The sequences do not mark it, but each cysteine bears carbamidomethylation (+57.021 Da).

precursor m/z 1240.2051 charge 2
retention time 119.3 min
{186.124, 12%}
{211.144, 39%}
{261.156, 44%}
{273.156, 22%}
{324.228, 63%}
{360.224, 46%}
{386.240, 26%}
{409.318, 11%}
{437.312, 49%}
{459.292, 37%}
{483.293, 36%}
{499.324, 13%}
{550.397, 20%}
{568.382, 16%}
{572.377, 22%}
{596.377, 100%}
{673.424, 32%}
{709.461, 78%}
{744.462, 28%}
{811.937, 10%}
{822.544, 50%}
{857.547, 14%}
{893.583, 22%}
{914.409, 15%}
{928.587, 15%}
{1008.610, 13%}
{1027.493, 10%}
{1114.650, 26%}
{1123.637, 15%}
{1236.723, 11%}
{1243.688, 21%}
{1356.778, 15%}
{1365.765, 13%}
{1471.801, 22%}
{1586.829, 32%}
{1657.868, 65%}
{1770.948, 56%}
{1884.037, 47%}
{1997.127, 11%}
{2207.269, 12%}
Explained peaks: {"596.377": "b6+", "709.461": "b7+", "1657.868": "y16+", "324.228": "internal-PLI", "1770.948": "y17+", "822.544": "b8+", "437.312": "internal-PLII", "1884.037": "y18+", "360.224": "y3+", "261.156": "y2+", "211.144": "internal-PL", "459.292": "y4+", "483.293": "b5+", "673.424": "y6+", "1586.829": "y15+", "744.462": "y7+", "1114.650": "y11+", "893.583": "b9+", "273.156": "b3+", "1471.801": "y14+", "572.377": "y5+", "1243.688": "y12+", "550.397": "internal-PLIII", "568.382": "a6+", "1356.778": "y13+", "928.587": "y9+", "1123.637": "b11+", "857.547": "y8+", "1365.765": "b13+", "1008.610": "b10+", "2207.269": "y21+", "186.124": "internal-GK", "1997.127": "y19+", "1236.723": "b12+", "811.937": "b16++"}
Best hit: SGKPLIIIADDIEGEALATLVVNK
Est. probability: 99%
PTMs: none
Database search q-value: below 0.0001
Protein match: Chaperonin GroEL 1 (groEL1, Q1D3Y5)
Position in protein: 243-266
Neutral mass: 2478.396 Da

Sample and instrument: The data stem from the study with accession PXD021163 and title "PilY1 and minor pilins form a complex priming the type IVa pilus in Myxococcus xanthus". The sample is from Myxococcus xanthus DK 1622. The sample: strain: DK1622 derivative. The peptides come from proteins digested with trypsin. The spectra were recorded on Q Exactive.